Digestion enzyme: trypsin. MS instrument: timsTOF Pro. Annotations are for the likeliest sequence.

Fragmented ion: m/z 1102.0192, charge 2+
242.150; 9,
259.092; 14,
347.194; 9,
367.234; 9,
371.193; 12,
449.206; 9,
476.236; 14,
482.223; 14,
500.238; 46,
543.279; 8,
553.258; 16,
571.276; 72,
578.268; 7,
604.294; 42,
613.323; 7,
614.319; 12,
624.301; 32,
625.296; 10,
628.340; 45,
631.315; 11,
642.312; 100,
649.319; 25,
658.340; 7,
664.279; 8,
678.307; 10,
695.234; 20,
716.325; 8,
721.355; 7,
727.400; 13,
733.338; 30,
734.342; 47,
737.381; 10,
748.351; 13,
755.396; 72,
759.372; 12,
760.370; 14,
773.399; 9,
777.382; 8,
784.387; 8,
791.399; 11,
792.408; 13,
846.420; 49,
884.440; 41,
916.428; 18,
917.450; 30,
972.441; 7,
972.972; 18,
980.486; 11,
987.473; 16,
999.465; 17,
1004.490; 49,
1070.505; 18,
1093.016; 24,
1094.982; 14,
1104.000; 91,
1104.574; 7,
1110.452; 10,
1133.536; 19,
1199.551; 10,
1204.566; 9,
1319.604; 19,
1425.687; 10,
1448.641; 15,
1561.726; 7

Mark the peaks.
347.194: y3 +EAK | 476.236: y4 +E | 604.294: y5 +Q | 733.338: y6 +E | 846.420: y7 +L | 917.450: y8 +A | 1004.490: y9 +S | 1133.536: y10 +E | 1204.566: y11 +A | 1319.604: y12 +D | 1448.641: y13 +E | 1561.726: y14 +L | 916.428: y17^2 +QAA | 972.972: y18^2 +L | 259.092: b2 +EE | 500.238: b4 +LQ | 571.276: b5 +A | 642.312: b6 +A | 755.396: b7 +L | 884.440: b8 +E | 999.465: b9 +D | 1070.505: b10 +A | 1199.551: b11 +E | 987.473: y9-NH3 | 482.223: b4-H2O | 553.258: b5-H2O | 624.301: b6-H2O | 737.381: b7-H2O | 543.279: a5 | 614.319: a6 | 727.400: a7 | 1093.016: prec-H2O^2 | 242.150: internal-LQ | 371.193: internal-ELQ

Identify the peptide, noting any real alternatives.
EELQAALEDAESALEQEEAK (0.99)

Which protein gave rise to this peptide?
Myosin heavy chain (EDS130_LOCUS12759, A0A814DMT6, Adineta ricciae), residues 1681 to 1700; number of other genes with the same peptide: 2.

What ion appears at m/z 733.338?
m/z: 733.338 | Ion: y6 | Description: the last 6 residues (EQEEAK), charge 1+